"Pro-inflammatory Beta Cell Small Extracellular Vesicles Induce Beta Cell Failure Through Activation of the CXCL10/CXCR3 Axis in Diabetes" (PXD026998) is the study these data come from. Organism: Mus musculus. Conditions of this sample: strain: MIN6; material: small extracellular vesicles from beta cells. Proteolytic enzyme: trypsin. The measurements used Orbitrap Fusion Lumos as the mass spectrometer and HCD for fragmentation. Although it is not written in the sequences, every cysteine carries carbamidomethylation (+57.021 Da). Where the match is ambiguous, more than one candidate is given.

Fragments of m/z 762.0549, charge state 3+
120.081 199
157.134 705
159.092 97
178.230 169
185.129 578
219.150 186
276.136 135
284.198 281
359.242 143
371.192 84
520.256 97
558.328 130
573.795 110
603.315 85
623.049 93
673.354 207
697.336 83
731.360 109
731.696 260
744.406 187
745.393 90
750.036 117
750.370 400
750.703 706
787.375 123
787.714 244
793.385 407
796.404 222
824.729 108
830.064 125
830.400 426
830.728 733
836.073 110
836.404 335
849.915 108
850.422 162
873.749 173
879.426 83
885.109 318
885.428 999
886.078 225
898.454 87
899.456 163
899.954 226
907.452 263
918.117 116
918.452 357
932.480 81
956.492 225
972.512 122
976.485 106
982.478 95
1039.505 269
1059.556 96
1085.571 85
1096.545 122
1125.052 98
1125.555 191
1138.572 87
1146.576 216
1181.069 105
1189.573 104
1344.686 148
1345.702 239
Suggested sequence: no reliable match